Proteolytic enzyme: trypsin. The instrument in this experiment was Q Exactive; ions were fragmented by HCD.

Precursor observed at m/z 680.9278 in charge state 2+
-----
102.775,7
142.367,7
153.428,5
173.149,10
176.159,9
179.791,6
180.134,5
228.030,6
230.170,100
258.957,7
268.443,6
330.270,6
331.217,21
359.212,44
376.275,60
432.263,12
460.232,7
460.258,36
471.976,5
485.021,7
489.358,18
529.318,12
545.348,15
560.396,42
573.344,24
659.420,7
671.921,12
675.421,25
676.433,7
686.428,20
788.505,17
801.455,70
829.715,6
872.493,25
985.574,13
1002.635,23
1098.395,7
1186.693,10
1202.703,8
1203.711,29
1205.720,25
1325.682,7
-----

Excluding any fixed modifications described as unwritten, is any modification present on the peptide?
Modified: yes (a TMT 6/10/11-plex tag on the N-terminus and a TMT 6/10/11-plex tag on K8).

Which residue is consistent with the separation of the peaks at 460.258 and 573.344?
Gap 113.086: leucine or isoleucine (L/I), residue mass 113.084.

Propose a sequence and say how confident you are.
{"(tmt)-ETLLDAIK(tmt)": "95%"}

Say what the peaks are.
230.170 = cleaved tag, 801.455 = b5, 376.275 = y1, 359.212 = b1, 560.396 = y3, 460.258 = b2, 675.421 = y4, 872.493 = b6, 573.344 = b3, 1002.635 = y7, 331.217 = a1, 686.428 = b4, 489.358 = y2, 788.505 = y5, 545.348 = a3, 985.574 = b7, 671.921 = p-H2O++, 432.263 = a2

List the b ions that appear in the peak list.
b1, b2, b3, b4, b5, b6 and b7.

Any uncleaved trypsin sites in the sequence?
None present.

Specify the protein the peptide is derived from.
Collagen alpha-1(XIV) chain (COL14A1, G1T933), residues 1094 to 1101 (other genes whose proteins hold it: 1).